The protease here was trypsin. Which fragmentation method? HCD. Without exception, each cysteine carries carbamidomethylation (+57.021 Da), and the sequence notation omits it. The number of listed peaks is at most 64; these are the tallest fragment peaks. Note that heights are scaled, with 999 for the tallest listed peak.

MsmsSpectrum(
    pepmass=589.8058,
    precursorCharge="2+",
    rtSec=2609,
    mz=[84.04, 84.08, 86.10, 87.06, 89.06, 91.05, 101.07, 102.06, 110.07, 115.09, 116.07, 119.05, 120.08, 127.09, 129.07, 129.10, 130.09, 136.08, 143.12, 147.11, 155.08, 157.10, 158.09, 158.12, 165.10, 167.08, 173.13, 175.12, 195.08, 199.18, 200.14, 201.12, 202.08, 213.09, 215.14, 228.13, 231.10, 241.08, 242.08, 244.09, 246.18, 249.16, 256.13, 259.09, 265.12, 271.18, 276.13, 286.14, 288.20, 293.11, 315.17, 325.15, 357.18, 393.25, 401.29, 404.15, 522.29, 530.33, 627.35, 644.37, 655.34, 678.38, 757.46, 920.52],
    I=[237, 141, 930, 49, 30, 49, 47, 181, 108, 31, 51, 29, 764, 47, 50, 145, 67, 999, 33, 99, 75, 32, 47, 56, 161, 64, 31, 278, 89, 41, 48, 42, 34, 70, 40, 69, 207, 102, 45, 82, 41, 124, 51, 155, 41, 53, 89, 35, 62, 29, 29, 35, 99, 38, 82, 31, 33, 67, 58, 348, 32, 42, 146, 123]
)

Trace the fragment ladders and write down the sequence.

The precursor m/z of 589.8058 at charge 2+ translates to a neutral mass of 1177.597 Da.

y series, read from the C-terminus, starting from water plus a proton (19.018):
y1 175.12: +156.10 = R
y2 288.20: +113.08 = L/I
y3 401.29: +113.09 = L/I
y4 530.33: +129.04 = E
y5 644.37: +114.04 = N
y6 757.46: +113.09 = L/I
y7 920.52: +163.06 = Y
End of the y ladder to MH+: 258.08 = tentatively E + E

So far the sequence reads [258.08 Da]YLNELLR, with masses in place of the unread parts. Any L could be I.

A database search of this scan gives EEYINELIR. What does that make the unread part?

- EE: calculated 258.085, observed 258.08
Total: 1177.598 Da calculated, 1177.597 Da from the precursor.

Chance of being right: 0.99
Assignments: 84.04 imm E-H2O | 86.10 imm L/I | 87.06 imm N | 102.06 a1+ | 136.08 imm Y | 158.09 y1-NH3+ | 175.12 y1+ | 200.14 internal IN-CO | 228.13 internal IN | 231.10 a2+ | 241.08 b2-H2O+ | 244.09 internal NE | 259.09 b2+ | 265.12 internal EY-CO | 271.18 y2-NH3+ | 288.20 y2+ | 293.11 internal EY | 357.18 internal INE | 401.29 y3+ | 404.15 b3-H2O+ | 530.33 y4+ | 627.35 y5-NH3+ | 644.37 y5+ | 757.46 y6+ | 920.52 y7+